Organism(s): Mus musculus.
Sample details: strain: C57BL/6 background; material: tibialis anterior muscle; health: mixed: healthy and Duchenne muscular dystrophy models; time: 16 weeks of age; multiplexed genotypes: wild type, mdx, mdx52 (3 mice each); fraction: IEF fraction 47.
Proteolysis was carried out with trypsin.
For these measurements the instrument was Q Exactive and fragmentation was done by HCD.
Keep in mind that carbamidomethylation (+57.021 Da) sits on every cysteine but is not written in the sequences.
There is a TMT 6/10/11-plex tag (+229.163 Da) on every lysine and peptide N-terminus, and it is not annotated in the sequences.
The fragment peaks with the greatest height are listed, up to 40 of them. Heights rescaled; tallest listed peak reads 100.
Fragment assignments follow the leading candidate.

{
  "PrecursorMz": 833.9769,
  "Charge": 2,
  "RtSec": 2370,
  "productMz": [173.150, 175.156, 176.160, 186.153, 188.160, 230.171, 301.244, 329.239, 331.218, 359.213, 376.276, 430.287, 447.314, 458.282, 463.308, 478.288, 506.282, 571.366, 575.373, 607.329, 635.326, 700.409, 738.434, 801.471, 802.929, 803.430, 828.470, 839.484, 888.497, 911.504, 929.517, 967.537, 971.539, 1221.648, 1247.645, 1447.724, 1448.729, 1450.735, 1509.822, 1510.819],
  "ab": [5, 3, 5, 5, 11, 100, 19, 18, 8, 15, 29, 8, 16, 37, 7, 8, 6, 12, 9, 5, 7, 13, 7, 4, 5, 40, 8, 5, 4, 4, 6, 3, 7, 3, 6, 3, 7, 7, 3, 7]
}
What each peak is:
376.276,y1 +K
447.314,y2 +A
575.373,y3 +Q
738.434,y4 +Y
839.484,y5 +T
967.537,y6 +Q
329.239,b1 +V
458.282,b2 +E
571.366,b3 +L
700.409,b4 +E
828.470,b5 +Q
929.517,b6 +T
911.504,b6-H2O
301.244,a1
430.287,a2
230.171,intact tag
Possible identities:
* VELEQTYQAK - secure, 99%
Elemental formula: C69[13C]8H125N15[15N]2O23; Calculated monoisotopic mass: 1665.9343 Da; Mass error: +2.9 ppm; Explained intensity: 62%; Backbone bonds with an ion: 9 of 9; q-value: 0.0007; Protein match: Lamin-B2 (Lmnb2, P21619); Location: 254-263; Residues the ladder does not order: none